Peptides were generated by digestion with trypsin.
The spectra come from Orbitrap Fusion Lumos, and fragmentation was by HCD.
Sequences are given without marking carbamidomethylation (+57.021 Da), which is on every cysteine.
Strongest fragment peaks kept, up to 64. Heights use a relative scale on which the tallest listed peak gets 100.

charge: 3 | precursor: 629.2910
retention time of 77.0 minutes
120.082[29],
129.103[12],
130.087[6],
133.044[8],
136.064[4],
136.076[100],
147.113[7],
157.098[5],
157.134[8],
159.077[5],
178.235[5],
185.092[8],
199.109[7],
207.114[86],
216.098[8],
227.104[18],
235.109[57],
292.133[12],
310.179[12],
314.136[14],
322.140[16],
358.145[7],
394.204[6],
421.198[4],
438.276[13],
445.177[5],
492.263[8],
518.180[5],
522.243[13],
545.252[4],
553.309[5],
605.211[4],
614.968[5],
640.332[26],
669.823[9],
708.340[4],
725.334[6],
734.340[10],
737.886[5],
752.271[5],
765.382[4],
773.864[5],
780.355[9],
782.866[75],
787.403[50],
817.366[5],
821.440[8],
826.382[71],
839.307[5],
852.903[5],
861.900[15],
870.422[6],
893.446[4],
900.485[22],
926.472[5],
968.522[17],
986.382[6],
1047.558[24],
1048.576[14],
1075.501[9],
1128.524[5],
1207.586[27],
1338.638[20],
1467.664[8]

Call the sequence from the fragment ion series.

The precursor m/z of 629.2910 at charge 3+ translates to a neutral mass of 1884.851 Da.

y series, C-terminal end first, starting from the mass of water plus a proton (19.018):
y1 147.113: +128.095 = K
y2 310.179: +163.066 = Y
y3 438.276: +128.097 = K
y4 553.309: +115.033 = D
y5 640.332: +87.023 = S
y6 787.403: +147.071 = F
y7 900.485: +113.082 = L/I
y8 1047.558: +147.073 = F
y9 1207.586: +160.028 = C(+57.02)
y10 1338.638: +131.052 = M
y11 1467.664: +129.026 = E
The gap from the last y ion to the whole peptide (MH+) is 418.19, which corresponds to a gap (residues unknown)

b-ion series, N-terminus onward, starting at 1.007 (a proton):
b2 235.109: +234.102 = a mass that would fit A + Y, or F + S, or H + P
b3 322.140: +87.031 = S
b? 839.307: +517.167 = a gap (residues unknown)
b? 986.382: +147.075 = F

Joining the ladders at b 322.140 and y 1467.664: 97.06 = P

Combined: <gap 234.102>SPEMCFLFSDKYK. These steps give only the mass of each gap. Any L could be I.

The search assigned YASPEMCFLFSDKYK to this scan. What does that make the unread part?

- YA: calculated 234.100, observed 234.102
Peptide mass: 1884.843 Da (calculated).

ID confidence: confident
Interpreted peaks: imm F = 120.082, y1-H2O = 129.103, y1-NH3 = 130.087, imm C(cam) = 133.044, imm Y = 136.076, y1 = 147.113, internal SP-CO = 157.098, internal AS = 159.077, internal SP = 185.092, internal PE-CO = 199.109, a2 = 207.114, internal PE = 227.104, b2 = 235.109, y2 = 310.179, internal SPE = 314.136, b3 = 322.140, internal PEM = 358.145, y6++ = 394.204, y3 = 438.276, internal SPEM = 445.177, internal PEMC = 518.180, y12+++ = 522.243, y4 = 553.309, y5 = 640.332, y10++ = 669.823, y11-H2O++ = 725.334, y11++ = 734.340, y12-H2O++ = 773.864, y12++ = 782.866, y6 = 787.403, y13-H2O++ = 817.366, y13++ = 826.382, b7 = 839.307, y14-H2O++ = 852.903, y14++ = 861.900, y7 = 900.485, b8 = 986.382, y8 = 1047.558, y9 = 1207.586, y10 = 1338.638, y11 = 1467.664